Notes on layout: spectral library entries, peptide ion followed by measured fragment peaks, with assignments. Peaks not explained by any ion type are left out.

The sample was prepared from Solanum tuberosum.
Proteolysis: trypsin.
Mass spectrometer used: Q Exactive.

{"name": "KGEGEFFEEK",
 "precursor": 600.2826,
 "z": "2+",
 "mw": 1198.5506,
 "peakList": {"101.107": [105, "a_1"],"120.082": [296, "imm(F)"],"129.102": [999, "y_1-H2O"],"147.113": [418, "y_1"],"169.096": [104, "b_2-NH3"],"186.122": [62, "b_2"],"258.145": [335, "y_2-H2O"],"276.153": [223, "y_2"],"295.145": [42, "int FF"],"297.156": [61, "b_3-H2O"],"334.140": [72, "int GEF"],"387.187": [164, "y_3-H2O"],"405.195": [89, "y_3"],"424.187": [40, "int EFF"],"501.231": [77, "b_5"],"552.267": [118, "y_4"],"591.770": [70, "precursor-NH3^2"],"648.298": [126, "b_6"],"699.333": [105, "y_5"],"795.366": [106, "b_7"],"885.396": [125, "y_7"],"924.409": [132, "b_8"],"1014.440": [66, "y_8"],"1053.454": [75, "b_9"],"1071.463": [345, "y_9"]}}
Assignment confidence: 99%

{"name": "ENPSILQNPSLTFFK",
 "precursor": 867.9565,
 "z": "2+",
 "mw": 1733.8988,
 "peakList": {"102.057": [175, "a_1"],"120.082": [513, "imm(F)"],"147.111": [428, "y_1"],"242.148": [243, "int LQ"],"244.097": [764, "b_2"],"294.179": [380, "y_2"],"410.171": [670, "b_4-H2O"],"441.253": [281, "y_3"],"523.250": [296, "b_5-H2O"],"542.299": [431, "y_4"],"839.467": [999, "y_7"],"953.510": [531, "y_8"],"1064.549": [306, "y_9-NH3"],"1081.568": [348, "y_9"],"1194.652": [560, "y_10"]}}
Assignment confidence: 99%